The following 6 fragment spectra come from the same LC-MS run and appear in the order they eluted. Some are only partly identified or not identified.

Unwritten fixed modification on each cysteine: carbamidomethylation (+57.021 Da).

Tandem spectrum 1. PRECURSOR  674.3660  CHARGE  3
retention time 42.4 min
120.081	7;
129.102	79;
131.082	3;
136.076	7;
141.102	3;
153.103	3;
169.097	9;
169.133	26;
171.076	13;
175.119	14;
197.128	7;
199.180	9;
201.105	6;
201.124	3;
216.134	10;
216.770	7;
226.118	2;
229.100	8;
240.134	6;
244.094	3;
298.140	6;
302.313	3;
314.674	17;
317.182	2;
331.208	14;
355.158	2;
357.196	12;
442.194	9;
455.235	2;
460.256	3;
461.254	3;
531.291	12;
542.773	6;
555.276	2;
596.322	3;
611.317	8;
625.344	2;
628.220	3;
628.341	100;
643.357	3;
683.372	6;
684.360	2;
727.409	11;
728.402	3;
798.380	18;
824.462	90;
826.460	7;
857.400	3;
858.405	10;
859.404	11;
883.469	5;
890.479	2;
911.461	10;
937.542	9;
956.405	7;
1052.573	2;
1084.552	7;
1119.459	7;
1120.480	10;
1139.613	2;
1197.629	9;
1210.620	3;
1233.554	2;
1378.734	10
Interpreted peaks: {"y1 +R": 175.119, "y3 +GV": 331.208, "y4 +E": 460.256, "y5 +A": 531.291, "y6 +P": 628.341, "y6²⁺": 314.674, "y7 +V": 727.409, "y8 +P": 824.462, "y9 +L": 937.542, "y10 +D": 1052.573, "y11 +S": 1139.613, "y14 +PAA": 1378.734, "b6": 643.357, "b11": 1084.552, "b11²⁺": 542.773, "b12 +L": 1197.629, "y6-NH3": 611.317, "b6-H2O": 625.344, "a2": 131.082, "PA-CO internal": 141.102, "PA internal": 169.097, "PV-CO internal": 169.133, "PV internal": 197.128, "PM-CO internal": 201.105, "SK internal": 216.134, "PM internal": 229.100, "PAA internal": 240.134, "PAE internal": 298.140, "PAEG internal": 355.158, "KPM internal": 357.196, "PAASD internal": 442.194, "PAASDL internal": 555.276, "PMKPAA internal": 596.322}
Plausible peptides:
#1 ASKPMKPAASDLPVPAEGVR - very high, 99%
Calculated monoisotopic mass: 2020.0775 Da; Measured neutral mass: 2020.076 Da; Residues the ladder does not order: A1-K6, P7-A9, G18-V19

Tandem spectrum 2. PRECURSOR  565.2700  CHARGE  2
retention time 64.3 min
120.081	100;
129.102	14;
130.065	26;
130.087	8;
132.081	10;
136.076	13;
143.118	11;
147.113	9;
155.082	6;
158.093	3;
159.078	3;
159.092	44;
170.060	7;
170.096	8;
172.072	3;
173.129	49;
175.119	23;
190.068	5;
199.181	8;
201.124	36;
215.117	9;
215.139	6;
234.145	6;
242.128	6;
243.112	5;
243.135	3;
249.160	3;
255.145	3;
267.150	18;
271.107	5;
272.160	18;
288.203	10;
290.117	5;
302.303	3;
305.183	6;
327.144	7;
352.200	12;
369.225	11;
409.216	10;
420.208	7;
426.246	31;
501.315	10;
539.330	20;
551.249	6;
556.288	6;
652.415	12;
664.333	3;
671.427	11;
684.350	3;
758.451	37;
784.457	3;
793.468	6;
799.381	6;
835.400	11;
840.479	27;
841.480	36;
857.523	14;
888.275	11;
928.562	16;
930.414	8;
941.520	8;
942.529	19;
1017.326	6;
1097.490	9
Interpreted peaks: {"y1 +K": 147.113, "y2 +S": 234.145, "y3 +A": 305.183, "y4 +D": 420.208, "y5 +M": 551.249, "y6 +L": 664.333, "y8 +GN": 835.400, "y1-H2O": 129.102, "y1-NH3": 130.087, "a2": 267.150, "immonium F": 120.081}
Plausible peptides:
#1 FFGNLMDASK - very high, 99%
Calculated monoisotopic mass: 1128.5274 Da; Measured neutral mass: 1128.525 Da; Residues the ladder does not order: G3-N4

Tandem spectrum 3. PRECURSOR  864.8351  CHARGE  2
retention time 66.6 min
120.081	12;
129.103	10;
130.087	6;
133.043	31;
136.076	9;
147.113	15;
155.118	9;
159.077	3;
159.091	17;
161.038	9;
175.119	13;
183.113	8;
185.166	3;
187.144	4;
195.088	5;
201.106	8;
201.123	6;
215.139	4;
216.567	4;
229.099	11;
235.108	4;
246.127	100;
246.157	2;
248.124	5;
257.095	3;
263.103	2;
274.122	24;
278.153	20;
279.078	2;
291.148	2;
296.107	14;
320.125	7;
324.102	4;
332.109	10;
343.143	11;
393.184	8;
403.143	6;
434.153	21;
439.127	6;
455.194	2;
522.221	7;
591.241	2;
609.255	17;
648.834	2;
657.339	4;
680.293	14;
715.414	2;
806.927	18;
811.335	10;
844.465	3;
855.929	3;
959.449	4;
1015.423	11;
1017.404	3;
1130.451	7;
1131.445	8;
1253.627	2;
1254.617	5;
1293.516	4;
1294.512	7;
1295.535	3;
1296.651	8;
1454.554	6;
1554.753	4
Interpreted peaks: {"y1 +K": 147.113, "y2 +M": 278.153, "y3 +D": 393.184, "b2 +CL": 274.122, "b3 +C": 434.153, "y1-H2O": 129.103, "y1-NH3": 130.087, "a1": 133.043, "a2": 246.127, "AS internal": 159.077, "CY-CO internal": 296.107, "DGF internal": 320.125, "CY internal": 324.102, "CYD internal": 439.127, "immonium F": 120.081, "immonium Y": 136.076}
Plausible peptides:
#1 CLCYDGFMASMDMK - moderate, 70%
Measured neutral mass: 1727.656 Da

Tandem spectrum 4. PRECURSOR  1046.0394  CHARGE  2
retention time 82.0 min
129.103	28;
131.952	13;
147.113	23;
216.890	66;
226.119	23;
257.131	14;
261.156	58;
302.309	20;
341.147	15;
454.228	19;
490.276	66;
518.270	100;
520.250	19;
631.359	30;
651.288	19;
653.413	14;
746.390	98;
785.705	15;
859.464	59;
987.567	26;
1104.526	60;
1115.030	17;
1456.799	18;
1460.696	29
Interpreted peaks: {"y1 +K": 147.113, "y2 +N": 261.156, "y4 +CV": 520.250, "y5 +M": 651.288, "y9": 1104.526, "y12 +DLK": 1460.696, "b5": 518.270, "b6 +L": 631.359, "b7 +D": 746.390, "b8 +L": 859.464, "b9 +K": 987.567, "y1-H2O": 129.103, "a5": 490.276, "PEN internal": 341.147, "PENI internal": 454.228}
Plausible peptides:
#1 [Gln->pyro-Glu]-QGIVHLDLKPENIMCVNK - very high, 99%
Calculated monoisotopic mass: 2090.0653 Da; Measured neutral mass: 2090.064 Da; Residues the ladder does not order: Q1-H5, P10-I13, C15-V16

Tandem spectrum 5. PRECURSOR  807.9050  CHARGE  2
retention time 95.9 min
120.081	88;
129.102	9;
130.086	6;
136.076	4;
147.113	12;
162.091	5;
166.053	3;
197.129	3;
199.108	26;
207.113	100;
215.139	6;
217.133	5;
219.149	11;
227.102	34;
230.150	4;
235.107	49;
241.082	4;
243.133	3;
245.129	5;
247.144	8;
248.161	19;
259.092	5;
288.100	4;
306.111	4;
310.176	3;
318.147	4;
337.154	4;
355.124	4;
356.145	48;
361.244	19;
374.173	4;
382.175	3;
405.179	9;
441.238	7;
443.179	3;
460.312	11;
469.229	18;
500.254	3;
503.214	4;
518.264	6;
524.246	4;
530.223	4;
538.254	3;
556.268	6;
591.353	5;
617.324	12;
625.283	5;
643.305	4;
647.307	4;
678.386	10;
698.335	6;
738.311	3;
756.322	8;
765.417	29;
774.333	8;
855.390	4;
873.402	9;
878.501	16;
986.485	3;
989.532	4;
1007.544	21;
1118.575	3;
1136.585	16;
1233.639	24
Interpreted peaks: {"y1 +K": 147.113, "y2 +T": 248.161, "y3 +L": 361.244, "y4 +V": 460.312, "y5 +M": 591.353, "y6 +S": 678.386, "y7 +S": 765.417, "y8 +I": 878.501, "y9 +E": 1007.544, "y10 +E": 1136.585, "y11 +P": 1233.639, "y11²⁺": 617.324, "b2 +SF": 235.107, "b3 +F": 382.175, "y1-H2O": 129.102, "y1-NH3": 130.086, "y2-H2O": 230.150, "y9-H2O": 989.532, "y10-H2O": 1118.575, "a2": 207.113, "LT-H2O internal": 197.129, "PE-CO internal": 199.108, "LT internal": 215.139, "FP-CO internal": 217.133, "PE internal": 227.102, "EE-H2O internal": 241.082, "EI internal": 243.133, "FP internal": 245.129, "EE internal": 259.092, "SSM-H2O internal": 288.100, "SSM internal": 306.111, "SMV internal": 318.147, "PEE internal": 356.145, "FPE internal": 374.173, "SSMV internal": 405.179, "PEEI internal": 469.229, "FPEE internal": 503.214, "immonium F": 120.081}
Plausible peptides:
#1 SFFPEEISSMVLTK - very high, 98%
Calculated monoisotopic mass: 1613.8011 Da; Measured neutral mass: 1613.795 Da; Residues the ladder does not order: S1-F2

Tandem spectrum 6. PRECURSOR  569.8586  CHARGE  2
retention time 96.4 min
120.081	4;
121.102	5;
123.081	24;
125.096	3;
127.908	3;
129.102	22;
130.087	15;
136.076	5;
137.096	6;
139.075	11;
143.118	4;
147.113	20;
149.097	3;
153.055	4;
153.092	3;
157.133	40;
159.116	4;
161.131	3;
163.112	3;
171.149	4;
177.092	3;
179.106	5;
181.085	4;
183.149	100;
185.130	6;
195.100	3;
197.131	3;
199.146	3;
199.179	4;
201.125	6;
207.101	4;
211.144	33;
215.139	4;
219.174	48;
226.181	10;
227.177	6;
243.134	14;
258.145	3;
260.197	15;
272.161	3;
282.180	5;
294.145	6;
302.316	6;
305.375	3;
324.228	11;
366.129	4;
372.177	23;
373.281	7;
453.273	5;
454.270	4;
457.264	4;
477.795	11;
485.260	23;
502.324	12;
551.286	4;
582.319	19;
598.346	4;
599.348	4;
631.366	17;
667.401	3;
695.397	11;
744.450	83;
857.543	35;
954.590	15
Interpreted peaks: {"y1 +K": 147.113, "y2 +L": 260.197, "y3 +L": 373.281, "y4 +E": 502.324, "y5 +E": 631.366, "y6 +L": 744.450, "y7 +I": 857.543, "y8 +P": 954.590, "y8²⁺": 477.795, "b2 +AL": 185.130, "b3 +P": 282.180, "y1-H2O": 129.102, "y1-NH3": 130.087, "a2": 157.133, "LPI internal": 324.228, "LEE internal": 372.177, "PILE internal": 453.273, "ILEE internal": 485.260, "PILEEL internal": 695.397}
Plausible peptides:
#1 ALPILEELLK - very high, 99%
Calculated monoisotopic mass: 1137.7009 Da; Measured neutral mass: 1137.703 Da; Residues the ladder does not order: A1-L2

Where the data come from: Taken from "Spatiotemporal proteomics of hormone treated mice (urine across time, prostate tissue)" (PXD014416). Sample from Mus musculus. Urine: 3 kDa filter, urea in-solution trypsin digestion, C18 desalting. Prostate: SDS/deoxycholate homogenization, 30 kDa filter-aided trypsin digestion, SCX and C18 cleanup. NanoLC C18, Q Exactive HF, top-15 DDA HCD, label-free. Recorded for this sample: material: prostate; treatment: untreated; time: 8 weeks. Protein digestion was performed with trypsin. Peptides were fragmented with HCD.